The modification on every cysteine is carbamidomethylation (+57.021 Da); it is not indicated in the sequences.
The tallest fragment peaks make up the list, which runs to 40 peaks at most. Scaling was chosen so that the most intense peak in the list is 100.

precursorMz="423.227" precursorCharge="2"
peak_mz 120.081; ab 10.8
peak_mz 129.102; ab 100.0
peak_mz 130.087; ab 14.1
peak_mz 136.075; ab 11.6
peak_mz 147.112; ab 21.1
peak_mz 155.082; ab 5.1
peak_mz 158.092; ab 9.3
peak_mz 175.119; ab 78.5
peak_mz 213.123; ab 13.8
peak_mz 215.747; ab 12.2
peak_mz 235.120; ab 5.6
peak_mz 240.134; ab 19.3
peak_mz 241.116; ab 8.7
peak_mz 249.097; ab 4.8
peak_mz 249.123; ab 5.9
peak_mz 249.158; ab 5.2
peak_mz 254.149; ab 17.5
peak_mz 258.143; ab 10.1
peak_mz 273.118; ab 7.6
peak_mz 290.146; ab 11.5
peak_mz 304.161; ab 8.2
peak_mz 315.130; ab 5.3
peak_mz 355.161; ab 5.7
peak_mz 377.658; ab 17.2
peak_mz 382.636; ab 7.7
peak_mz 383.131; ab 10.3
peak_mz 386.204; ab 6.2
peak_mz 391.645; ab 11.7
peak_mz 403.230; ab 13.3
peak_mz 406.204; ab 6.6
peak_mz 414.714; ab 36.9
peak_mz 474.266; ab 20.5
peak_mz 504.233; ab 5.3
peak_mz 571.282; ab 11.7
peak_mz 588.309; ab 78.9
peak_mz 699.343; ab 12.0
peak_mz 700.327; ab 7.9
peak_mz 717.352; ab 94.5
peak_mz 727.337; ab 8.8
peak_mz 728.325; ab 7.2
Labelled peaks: 175.12 -> y1; 290.15 -> y2; 403.23 -> y3; 474.27 -> y4; 588.31 -> y5; 717.35 -> y6; 258.14 -> b2; 158.09 -> y1-NH3; 273.12 -> y2-NH3; 386.20 -> y3-NH3; 571.28 -> y5-NH3; 699.34 -> y6-H2O; 700.33 -> y6-NH3; 240.13 -> b2-H2O; 241.12 -> b2-NH3; 355.16 -> b3-NH3; 414.71 -> p-NH3²⁺; 315.13 -> int. ENA
Rank 1: KENAIDR
ID confidence: possible, 50%
Other candidates: KENALDR, possible, 50%
Observed mass: 844.439 Da

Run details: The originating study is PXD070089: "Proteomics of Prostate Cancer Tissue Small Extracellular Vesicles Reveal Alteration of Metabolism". The material is from Mus musculus. Sample details: material: prostate tissue small extracellular vesicles; extract: ultracentrifugation with iodixanol density cushion. Proteins were cut into peptides with trypsin. Acquired on Q Exactive HF with HCD.